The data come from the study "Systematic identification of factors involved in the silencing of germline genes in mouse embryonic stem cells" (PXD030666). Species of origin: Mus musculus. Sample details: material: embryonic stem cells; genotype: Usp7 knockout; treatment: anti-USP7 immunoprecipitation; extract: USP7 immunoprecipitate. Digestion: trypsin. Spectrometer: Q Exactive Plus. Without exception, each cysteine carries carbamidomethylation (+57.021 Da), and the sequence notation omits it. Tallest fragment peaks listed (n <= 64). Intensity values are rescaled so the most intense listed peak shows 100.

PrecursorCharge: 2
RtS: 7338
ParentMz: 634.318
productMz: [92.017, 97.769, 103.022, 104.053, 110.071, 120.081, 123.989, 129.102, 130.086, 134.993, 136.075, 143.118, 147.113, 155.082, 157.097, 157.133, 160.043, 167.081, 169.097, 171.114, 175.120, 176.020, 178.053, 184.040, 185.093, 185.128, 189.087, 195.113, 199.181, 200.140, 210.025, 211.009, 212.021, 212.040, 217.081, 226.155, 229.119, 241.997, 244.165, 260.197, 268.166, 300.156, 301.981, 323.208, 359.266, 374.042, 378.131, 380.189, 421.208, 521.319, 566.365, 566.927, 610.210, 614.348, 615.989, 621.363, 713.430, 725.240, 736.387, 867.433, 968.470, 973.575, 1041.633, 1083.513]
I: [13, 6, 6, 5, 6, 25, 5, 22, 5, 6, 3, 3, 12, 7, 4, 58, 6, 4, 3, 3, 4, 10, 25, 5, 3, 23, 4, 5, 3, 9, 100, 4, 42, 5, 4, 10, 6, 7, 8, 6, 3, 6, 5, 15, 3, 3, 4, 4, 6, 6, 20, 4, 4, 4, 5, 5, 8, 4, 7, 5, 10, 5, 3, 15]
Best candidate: ALDTMN(deam)FDVIK
P(correct): 99%
Molecular formula: C56H90N12O19S
Calculated monoisotopic mass: 1266.6166 Da
Explained intensity: 33%
Backbone bonds with an ion: 8 of 10
Residues the ladder does not order: A1-L2, F7-D8
Assignments:
147.113 y1+ +K
260.197 y2+ +I
359.266 y3+ +V
621.363 y5+ +FD
736.387 y6+ +N(deam)
867.433 y7+ +M
968.470 y8+ +T
1083.513 y9+ +D
185.128 b2+ +AL
300.156 b3+ +D
129.102 y1-H2O+
130.086 y1-NH3+
157.133 a2+
378.131 internal-N(deam)FD
104.053 M immonium
120.081 F immonium